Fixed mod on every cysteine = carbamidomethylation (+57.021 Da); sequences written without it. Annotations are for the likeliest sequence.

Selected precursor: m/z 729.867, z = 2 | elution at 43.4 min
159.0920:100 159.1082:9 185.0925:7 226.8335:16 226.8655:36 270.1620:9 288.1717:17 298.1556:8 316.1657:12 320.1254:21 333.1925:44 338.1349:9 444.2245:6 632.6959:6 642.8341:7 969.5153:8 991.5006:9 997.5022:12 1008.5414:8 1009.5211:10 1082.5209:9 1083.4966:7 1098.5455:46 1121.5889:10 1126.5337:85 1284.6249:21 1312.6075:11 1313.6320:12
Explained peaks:
ion	m/z
imm. W	159.0920
y2-NH3	316.1657
b3-H2O	320.1254
y2	333.1925
b3	338.1349
y3-H2O	444.2245
y10^2	642.8341
y8-NH3	991.5006
b9	997.5022
a10	1098.5455
y9	1121.5889
b10	1126.5337
a11	1284.6249
b11	1312.6075
First choice: SSYLTRTSTEWK
Confidence in the match: 85%
Also possible: none in contention
Modified residues: none; Chemical formula: C64H99N17O22; Explained intensity: 71%; Backbone bonds with an ion: 5 of 11

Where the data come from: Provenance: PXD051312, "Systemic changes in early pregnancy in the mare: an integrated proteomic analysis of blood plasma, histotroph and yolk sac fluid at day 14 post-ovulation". Source species: Equus caballus. Recorded for this sample: health: non-pregnant; time: day 14 post-ovulation. Digestion enzyme: trypsin. Fragmentation type: HCD.